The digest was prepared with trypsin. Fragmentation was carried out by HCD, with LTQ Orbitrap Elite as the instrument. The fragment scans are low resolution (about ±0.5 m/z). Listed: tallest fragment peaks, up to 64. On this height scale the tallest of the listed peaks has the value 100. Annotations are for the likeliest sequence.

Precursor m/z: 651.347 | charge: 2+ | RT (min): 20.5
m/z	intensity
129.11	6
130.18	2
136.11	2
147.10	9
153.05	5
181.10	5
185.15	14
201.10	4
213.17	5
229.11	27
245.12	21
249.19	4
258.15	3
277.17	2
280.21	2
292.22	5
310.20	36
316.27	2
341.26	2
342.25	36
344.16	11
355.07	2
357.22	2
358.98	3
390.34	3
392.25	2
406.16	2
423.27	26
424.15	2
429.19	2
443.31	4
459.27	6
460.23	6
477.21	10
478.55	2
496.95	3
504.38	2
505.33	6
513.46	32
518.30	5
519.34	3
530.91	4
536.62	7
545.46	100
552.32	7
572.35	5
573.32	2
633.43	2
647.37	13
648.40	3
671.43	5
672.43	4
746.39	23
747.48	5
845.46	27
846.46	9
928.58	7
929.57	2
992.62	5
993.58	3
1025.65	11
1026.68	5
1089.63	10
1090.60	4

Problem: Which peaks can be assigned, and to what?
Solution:
- 390.34: y3
- 518.30: y4
- 647.37: y5
- 746.39: y6
- 845.46: y7
- 423.27: y7²⁺
- 992.62: y8
- 496.95: y8²⁺
- 1089.63: y9
- 545.46: y9²⁺
- 213.17: b2
- 310.20: b3
- 292.22: b3-H2O
- 185.15: a2
- 429.19: a4
- 519.34: y4 M+1
- 648.40: y5 M+1
- 747.48: y6 M+1
- 846.46: y7 M+1
- 993.58: y8 M+1
- 1090.60: y9 M+1

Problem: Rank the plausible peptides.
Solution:
1. LVPM(ox)VVEQTNR (0.99)

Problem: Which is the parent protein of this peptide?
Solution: ATP-dependent Clp protease proteolytic subunit (clpP, B8I8F5, Ruminiclostridium cellulolyticum), residues 3 to 13.

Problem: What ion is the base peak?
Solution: The ion observed at m/z 545.46 is y9²⁺. It represents the last 9 residues (PMVVEQTNR), charge 2+.

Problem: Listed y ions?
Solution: y3, y4, y5, y6, y7, y8 and y9.

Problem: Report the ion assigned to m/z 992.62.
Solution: The m/z 992.62 peak is y8, meaning the last 8 residues (MVVEQTNR), charge 1+.